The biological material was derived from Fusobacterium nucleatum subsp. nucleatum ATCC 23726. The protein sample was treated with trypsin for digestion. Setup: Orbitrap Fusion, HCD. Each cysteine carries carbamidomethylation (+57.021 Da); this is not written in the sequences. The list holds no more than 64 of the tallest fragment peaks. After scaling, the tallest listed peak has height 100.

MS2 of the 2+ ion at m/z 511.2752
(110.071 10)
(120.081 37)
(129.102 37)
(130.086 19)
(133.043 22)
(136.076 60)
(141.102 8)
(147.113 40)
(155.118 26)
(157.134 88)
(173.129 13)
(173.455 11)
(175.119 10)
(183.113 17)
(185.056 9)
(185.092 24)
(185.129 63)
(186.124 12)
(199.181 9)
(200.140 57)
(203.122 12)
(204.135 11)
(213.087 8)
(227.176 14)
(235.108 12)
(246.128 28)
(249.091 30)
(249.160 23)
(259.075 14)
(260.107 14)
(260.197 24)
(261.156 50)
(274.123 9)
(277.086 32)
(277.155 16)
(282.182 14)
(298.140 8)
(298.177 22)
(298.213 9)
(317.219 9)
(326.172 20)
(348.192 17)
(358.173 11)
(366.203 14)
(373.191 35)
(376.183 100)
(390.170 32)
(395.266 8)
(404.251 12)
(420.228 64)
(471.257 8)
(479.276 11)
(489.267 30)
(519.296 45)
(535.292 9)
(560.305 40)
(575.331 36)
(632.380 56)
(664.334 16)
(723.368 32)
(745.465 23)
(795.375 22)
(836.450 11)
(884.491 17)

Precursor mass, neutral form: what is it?
1020.536 Da, obtained as 2 × (m/z − 1.00728).

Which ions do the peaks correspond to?
y1-18 at 129.102; y1-17 at 130.086; immonium C(cam) at 133.043; y1 at 147.113; b2-64 at 213.087; a2 at 249.091; b2-18 at 259.075; y2 at 260.197; b2 at 277.086; b3-64 at 326.172; LVC internal at 373.191; b3 at 390.170; y3 at 420.228; precursor-64^2+ at 479.276; y4 at 519.296; y5 at 632.380; y6 at 745.465

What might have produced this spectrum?
M(+15.99)EILVCIK
Probability: 0.99
Another precursor seems to contribute: NLMEMSGIK (2+, m/z 511.75): y3 at 317.219; y4 at 404.251; y5 at 535.292; y6 at 664.334; y7 at 795.375